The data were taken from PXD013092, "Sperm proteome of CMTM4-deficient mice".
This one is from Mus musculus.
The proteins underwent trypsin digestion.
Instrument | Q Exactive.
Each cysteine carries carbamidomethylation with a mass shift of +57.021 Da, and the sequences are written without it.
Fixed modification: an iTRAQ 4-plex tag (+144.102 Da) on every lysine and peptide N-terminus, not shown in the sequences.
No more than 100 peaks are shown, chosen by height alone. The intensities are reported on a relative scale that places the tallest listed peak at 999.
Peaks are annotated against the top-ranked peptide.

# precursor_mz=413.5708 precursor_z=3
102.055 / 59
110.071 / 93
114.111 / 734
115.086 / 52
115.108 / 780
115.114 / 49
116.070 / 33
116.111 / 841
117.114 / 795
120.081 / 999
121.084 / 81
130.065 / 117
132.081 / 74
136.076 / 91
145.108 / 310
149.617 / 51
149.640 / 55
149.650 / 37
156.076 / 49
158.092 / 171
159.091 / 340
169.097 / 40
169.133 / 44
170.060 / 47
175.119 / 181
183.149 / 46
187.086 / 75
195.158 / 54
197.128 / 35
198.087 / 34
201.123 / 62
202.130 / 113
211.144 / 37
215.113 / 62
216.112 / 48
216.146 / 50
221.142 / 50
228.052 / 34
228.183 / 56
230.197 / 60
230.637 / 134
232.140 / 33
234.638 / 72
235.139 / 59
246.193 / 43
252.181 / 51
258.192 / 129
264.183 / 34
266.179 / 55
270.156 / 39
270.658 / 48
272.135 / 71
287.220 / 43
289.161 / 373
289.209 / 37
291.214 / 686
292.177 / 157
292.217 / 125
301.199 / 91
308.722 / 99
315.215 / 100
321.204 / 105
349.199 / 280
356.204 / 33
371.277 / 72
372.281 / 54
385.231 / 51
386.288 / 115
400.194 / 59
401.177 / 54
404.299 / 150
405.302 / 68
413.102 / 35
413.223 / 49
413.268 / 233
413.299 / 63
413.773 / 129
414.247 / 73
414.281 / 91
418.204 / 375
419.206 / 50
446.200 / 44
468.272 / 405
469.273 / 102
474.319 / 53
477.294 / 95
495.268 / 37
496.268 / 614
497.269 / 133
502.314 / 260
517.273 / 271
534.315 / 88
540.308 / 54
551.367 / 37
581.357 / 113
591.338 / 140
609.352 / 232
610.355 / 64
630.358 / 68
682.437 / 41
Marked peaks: 175.119 [y(1)+], 232.140 [y(2)+], 289.161 [y(3)+], 418.204 [y(4)+], 517.273 [y(5)+], 630.358 [y(6)+], 202.130 [b(1)+], 349.199 [b(2)+], 496.268 [b(3)+], 609.352 [b(4)+], 158.092 [y(1)-NH3+], 215.113 [y(2)-NH3+], 272.135 [y(3)-NH3+], 400.194 [y(4)-H2O+], 401.177 [y(4)-NH3+], 591.338 [b(4)-H2O+], 321.204 [a(2)+], 468.272 [a(3)+], 581.357 [a(4)+], 102.055 [imm(E)], 120.081 [imm(F)], 145.108 [cleaved tag], 114.111 [reporter ion], 115.108 [reporter ion], 115.114 [reporter ion], 116.111 [reporter ion], 117.114 [reporter ion], 121.084 [imm(F) isotope], 419.206 [y(4)+ isotope], 469.273 [a(3)+ isotope], 497.269 [b(3)+ isotope], 610.355 [b(4)+ isotope]
Possible peptides: {"GFFLLVEGGR": 0.99}
Modified residues: only the fixed ones | Cleavages seen: 9 of 9 | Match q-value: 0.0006 | Precursor neutral mass: 1237.691 Da